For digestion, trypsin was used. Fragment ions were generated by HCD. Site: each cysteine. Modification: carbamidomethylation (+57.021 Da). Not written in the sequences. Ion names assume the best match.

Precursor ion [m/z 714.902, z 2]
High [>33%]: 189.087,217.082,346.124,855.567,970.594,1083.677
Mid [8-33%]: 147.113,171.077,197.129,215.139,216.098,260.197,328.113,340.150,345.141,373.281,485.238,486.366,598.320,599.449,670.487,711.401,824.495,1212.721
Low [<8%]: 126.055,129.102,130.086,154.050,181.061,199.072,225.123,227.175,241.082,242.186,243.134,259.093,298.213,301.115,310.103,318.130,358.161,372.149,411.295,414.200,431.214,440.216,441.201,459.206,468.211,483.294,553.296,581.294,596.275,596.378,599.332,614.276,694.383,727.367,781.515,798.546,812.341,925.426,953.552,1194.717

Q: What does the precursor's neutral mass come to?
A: Mass (neutral) 1427.789 Da, computed as (m/z − 1.00728) × 2.

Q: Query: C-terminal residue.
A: K (lysine).

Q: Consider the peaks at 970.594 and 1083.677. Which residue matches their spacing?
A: gap=113.083; residue=leucine or isoleucine (L/I); residue mass=113.084

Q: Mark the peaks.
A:
147.11 → y1 +K
260.20 → y2 +L
373.28 → y3 +L
486.37 → y4 +L
599.45 → y5 +L
670.49 → y6 +A
798.55 → y7 +Q
855.57 → y8 +G
970.59 → y9 +D
1083.68 → y10 +I
1212.72 → y11 +E
217.08 → b2 +SQ[Deamidated]
346.12 → b3 +E
459.21 → b4 +I
129.10 → y1-H2O
130.09 → y1-NH3
242.19 → y2-H2O
781.52 → y7-NH3
1194.72 → y11-H2O
199.07 → b2-H2O
328.11 → b3-H2O
441.20 → b4-H2O
812.34 → b8-H2O
925.43 → b9-H2O
189.09 → a2
318.13 → a3
431.21 → a4
215.14 → internal-EI-CO
225.12 → internal-EI-H2O
227.18 → internal-LL
241.08 → internal-Q[Deamidated]E-H2O
243.13 → internal-EI
259.09 → internal-Q[Deamidated]E
298.21 → internal-ALL
301.12 → internal-DGQ
340.15 → internal-EID-H2O
358.16 → internal-EID
372.15 → internal-DGQA
411.30 → internal-ALLL
414.20 → internal-IDGQ

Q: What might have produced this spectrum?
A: SQ[Deamidated]EIDGQALLLLK - near certain

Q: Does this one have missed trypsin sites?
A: Count: 0.

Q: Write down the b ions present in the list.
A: b2, b3 and b4.

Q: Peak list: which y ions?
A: y1, y2, y3, y4, y5, y6, y7, y8, y9, y10 and y11.

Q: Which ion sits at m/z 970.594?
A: The m/z 970.594 peak is y9, meaning the last 9 residues (DGQALLLLK), charge 1+.